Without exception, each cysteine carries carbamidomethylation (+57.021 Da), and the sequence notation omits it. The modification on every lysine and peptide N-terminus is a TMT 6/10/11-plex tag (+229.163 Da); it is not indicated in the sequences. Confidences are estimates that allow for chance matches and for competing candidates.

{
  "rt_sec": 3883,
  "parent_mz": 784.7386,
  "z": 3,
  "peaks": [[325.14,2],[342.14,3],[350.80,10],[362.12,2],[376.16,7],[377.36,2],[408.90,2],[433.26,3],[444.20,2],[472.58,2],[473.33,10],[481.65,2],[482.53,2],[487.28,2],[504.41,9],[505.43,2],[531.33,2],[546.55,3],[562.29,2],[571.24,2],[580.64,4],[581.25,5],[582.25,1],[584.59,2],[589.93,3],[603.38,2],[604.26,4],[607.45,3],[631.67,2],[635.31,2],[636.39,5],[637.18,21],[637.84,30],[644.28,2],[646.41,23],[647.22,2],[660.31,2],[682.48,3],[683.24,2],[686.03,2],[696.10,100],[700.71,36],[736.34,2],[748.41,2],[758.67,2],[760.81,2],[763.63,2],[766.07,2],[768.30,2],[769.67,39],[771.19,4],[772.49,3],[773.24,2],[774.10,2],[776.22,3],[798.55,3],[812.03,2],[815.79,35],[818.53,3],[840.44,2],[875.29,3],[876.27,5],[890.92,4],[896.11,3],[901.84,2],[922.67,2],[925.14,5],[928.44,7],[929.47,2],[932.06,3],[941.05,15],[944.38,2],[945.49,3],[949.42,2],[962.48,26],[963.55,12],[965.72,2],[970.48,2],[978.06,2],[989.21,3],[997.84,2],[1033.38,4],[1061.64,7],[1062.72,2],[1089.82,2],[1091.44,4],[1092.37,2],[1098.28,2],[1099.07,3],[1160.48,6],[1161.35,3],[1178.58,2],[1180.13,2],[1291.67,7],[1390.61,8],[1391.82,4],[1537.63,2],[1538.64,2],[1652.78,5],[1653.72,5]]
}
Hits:
- EDCFFYSLVFDPVQK (99%)
Molecular formula: C105[13C]8H164N20[15N]2O30S
Calculated monoisotopic mass: 2351.1914 Da
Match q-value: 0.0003
Protein: Metastasis-associated protein MTA2 (MTA2, O94776)
Taxon: Homo sapiens
Measured neutral mass: 2351.194 Da
Order not shown by the fragments: E1-F5, P12-V13
Interpreted peaks: 350.80 is y4++ | 376.16 is y1 | 377.36 is y1 isotope | 504.41 is y2 | 505.43 is y2 isotope | 531.33 is y7++ | 589.93 is b7++ | 637.18 is b8-H2O++ | 646.41 is b8++ | 682.48 is y4-H2O | 696.10 is b9++ | 700.71 is y4 | 769.67 is b10++ | 798.55 is y5-NH3 | 815.79 is y5 | 925.14 is b13++ | 928.44 is b5 | 929.47 is b5 isotope | 962.48 is y6 | 963.55 is y6 isotope | 1061.64 is y7 | 1062.72 is y7 isotope | 1091.44 is b6 | 1092.37 is b6 isotope | 1160.48 is b7-H2O | 1161.35 is b7-H2O isotope | 1291.67 is b8 | 1390.61 is b9 | 1537.63 is b10 | 1538.64 is b10 isotope | 1652.78 is b11 | 1653.72 is b11 isotope

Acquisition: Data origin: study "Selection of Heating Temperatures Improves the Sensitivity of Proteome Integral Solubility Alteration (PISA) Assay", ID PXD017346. Material from Homo sapiens was analysed. The sample: material: cell line lysate. Proteins were digested with trypsin. The spectra come from Orbitrap Fusion, and fragmentation was by CID. Fragments were measured at unit resolution, so match them within 0.5 m/z.